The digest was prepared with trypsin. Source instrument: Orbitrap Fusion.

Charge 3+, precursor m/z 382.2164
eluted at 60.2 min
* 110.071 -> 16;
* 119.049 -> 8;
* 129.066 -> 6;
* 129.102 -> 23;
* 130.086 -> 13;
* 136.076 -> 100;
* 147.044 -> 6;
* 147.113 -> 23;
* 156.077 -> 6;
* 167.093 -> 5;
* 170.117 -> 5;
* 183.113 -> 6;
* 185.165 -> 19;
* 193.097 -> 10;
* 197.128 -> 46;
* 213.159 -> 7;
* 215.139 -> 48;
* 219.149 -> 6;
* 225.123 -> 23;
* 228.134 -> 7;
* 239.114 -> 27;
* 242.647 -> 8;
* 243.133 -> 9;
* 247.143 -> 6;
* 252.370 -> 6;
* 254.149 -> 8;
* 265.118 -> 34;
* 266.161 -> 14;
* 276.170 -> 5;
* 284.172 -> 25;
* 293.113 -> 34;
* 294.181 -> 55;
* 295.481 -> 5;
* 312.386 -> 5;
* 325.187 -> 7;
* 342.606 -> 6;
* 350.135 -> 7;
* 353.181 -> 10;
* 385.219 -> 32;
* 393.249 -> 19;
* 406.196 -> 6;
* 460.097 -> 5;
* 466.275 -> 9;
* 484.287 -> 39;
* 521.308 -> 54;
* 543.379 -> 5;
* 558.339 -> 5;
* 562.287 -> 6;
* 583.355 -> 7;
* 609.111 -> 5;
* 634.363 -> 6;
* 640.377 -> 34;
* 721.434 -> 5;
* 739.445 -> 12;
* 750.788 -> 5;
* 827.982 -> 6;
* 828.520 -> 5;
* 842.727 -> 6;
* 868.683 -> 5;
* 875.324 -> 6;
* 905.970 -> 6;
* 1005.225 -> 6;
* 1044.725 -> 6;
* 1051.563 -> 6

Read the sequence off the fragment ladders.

The precursor's neutral mass is 1143.627 Da, given m/z 382.2164 and charge 3+.

Start at 19.018 (water plus a proton) and follow the y series from the C-terminus:
y1 147.113: +128.095 = K
y2 284.172: +137.059 = H
y3 385.219: +101.047 = T
y4 484.287: +99.068 = V
y5 583.355: +99.068 = V
y6 640.377: +57.022 = G
y7 739.445: +99.068 = V
Last y ion to MH+: 405.19 = an open gap

b ladder from the N-terminus, baseline proton = 1.007:
b2 293.113: +292.106 = a gap that could be E + Y
b3 406.196: +113.083 = L/I
b? 562.287: +156.091 = a gap that could be R, or G + V

From these steps alone: (292.106 Da)LVGVVTHK. I and L are not distinguished.

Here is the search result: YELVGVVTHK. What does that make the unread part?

YE accounts for the 292.106 gap (calc. 292.106).
Calculated mass 1143.629 Da; observed 1143.627 Da.

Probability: 0.99
Peak annotations:
mz,ion
147.113,y1 +K
284.172,y2 +H
385.219,y3 +T
484.287,y4 +V
242.647,y4 2+
583.355,y5 +V
640.377,y6 +G
739.445,y7 +V
293.113,b2 +YE
406.196,b3 +L
562.287,b5 +VG
129.102,y1-H2O
130.086,y1-NH3
266.161,y2-H2O
466.275,y4-H2O
721.434,y7-H2O
265.118,a2
185.165,internal LV-CO
213.159,internal LV
215.139,internal EL-CO
225.123,internal EL-H2O
239.114,internal TH
243.133,internal EL
110.071,immonium H
136.076,immonium Y